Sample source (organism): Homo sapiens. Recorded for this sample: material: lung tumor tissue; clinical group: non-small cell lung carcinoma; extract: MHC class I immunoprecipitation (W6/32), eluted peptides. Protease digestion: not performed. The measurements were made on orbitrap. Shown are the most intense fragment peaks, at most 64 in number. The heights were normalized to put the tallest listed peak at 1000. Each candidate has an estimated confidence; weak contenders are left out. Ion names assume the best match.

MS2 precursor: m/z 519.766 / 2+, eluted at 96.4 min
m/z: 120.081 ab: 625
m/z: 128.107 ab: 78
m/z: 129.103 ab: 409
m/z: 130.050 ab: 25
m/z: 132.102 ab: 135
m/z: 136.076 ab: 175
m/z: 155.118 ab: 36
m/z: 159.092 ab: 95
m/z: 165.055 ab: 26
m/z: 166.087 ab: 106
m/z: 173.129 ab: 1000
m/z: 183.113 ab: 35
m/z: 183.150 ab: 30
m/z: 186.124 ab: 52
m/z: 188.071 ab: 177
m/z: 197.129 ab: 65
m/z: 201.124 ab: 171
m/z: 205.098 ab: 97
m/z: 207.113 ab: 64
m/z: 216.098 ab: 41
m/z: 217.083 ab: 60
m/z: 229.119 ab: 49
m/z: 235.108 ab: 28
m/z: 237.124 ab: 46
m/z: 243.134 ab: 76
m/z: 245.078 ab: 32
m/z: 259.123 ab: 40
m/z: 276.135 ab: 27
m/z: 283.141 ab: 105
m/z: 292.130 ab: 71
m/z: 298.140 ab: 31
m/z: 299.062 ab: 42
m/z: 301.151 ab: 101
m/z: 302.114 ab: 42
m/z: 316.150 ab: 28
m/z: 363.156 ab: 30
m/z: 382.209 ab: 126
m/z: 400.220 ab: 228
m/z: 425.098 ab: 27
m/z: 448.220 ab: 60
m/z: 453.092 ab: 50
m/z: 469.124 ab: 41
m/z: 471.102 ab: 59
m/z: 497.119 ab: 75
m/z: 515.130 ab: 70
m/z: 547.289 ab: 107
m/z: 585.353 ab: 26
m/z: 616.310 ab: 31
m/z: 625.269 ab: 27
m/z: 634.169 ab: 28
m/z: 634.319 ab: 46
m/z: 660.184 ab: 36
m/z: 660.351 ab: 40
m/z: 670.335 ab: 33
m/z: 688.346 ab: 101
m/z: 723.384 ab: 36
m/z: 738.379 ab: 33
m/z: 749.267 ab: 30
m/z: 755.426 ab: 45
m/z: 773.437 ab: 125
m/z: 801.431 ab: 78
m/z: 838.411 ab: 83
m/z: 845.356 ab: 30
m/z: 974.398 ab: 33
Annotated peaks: 205.098 is y1 +W; 292.130 is y2 +S; 723.384 is y6; 838.411 is y7 +D; 201.124 is b2 +TV; 316.150 is b3 +D; 183.113 is b2-H2O; 298.140 is b3-H2O; 173.129 is a2; 301.151 is int(DGK); 400.220 is int(VDGK); 120.081 is Imm-F; 159.092 is Imm-W
Putative peptide: TVDGKVFSW
Match confidence: 95%
Modified residues: none | Molecular formula: C49H71N11O14 | Explained intensity: 44% | Protein's organism: Homo sapiens | Order not fixed by the main ion series: T1-V2, G4-F7